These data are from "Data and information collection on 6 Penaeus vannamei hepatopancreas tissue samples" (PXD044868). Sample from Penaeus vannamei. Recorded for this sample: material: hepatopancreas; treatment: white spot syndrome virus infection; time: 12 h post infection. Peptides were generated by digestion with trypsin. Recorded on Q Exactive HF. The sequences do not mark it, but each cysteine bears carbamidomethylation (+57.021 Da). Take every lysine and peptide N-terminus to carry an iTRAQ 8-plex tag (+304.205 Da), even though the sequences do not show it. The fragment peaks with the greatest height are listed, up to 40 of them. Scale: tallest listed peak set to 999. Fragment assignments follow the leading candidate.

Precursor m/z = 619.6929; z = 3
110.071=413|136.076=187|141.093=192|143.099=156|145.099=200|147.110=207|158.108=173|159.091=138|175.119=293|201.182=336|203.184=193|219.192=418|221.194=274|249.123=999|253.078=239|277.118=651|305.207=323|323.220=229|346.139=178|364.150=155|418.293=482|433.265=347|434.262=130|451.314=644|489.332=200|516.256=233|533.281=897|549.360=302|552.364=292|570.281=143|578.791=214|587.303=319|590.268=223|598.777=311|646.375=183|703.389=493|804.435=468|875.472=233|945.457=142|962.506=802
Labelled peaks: 418.29 [b1], 451.31 [y1], 489.33 [b2], 552.36 [y2]
Proposed peptide: LAANNEQFLTK (confidence 0.90)
PTMs: only the fixed ones
Precursor error: -2.6 ppm
Matched intensity: 12%
Bonds covered: 4 of 10
Protein match: Putative stromal interaction molecule-like (C7M84_000502, A0A423TWA7)
Position in protein: 121-131
Taxon: Penaeus vannamei
Order not fixed by the main ion series: A3-L9